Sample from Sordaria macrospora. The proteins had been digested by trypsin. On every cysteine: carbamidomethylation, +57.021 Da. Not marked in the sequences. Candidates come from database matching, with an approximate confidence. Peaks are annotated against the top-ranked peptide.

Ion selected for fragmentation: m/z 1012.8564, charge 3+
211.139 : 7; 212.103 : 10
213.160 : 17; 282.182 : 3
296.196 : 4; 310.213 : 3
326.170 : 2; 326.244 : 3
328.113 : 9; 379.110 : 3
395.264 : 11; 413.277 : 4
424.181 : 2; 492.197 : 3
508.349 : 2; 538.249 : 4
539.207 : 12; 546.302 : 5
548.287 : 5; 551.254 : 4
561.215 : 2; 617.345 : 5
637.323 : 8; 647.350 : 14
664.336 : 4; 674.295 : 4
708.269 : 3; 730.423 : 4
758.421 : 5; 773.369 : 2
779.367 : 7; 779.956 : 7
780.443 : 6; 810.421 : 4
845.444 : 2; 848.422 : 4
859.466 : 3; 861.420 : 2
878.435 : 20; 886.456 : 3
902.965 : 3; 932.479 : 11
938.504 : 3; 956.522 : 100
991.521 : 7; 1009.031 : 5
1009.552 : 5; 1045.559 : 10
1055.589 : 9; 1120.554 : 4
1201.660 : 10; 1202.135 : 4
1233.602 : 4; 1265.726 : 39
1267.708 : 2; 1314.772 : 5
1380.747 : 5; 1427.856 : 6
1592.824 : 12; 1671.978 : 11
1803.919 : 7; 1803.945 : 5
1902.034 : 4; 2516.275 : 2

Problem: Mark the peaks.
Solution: {"y4": 546.302, "y5 +A": 617.345, "y6 +I": 730.423, "y7 +E": 859.466, "y8 +P": 956.522, "y9 +V": 1055.589, "y11 +PL": 1265.726, "y12 +D": 1380.747, "y14 +PD": 1592.824, "y16 +PN": 1803.919, "b2 +VL": 213.160, "b3 +L": 326.244, "b4 +S": 413.277, "b11": 1233.602, "y8-H2O": 938.504, "b4-H2O": 395.264, "b5-H2O": 508.349, "b8-H2O": 886.456, "PN internal": 212.103, "PLV internal": 310.213, "DPL internal": 326.170, "PDD internal": 328.113, "CSM internal": 379.110, "DPNP internal": 424.181, "ICSM internal": 492.197, "PDDPL internal": 538.249, "PNPDD internal": 539.207, "PDDPLV internal": 637.323, "PEIAHV internal": 647.350}

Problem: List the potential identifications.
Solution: VLLSICSMLTDPNPDDPLVPEIAHVYK [0.99]

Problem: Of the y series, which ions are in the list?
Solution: y4, y5, y6, y7, y8, y9, y11, y12, y14 and y16.

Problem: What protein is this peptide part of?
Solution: Ubiquitin-conjugating enzyme E2-16 kDa (SMACR_08740, A0A8S8ZYI9), residues 102 to 128.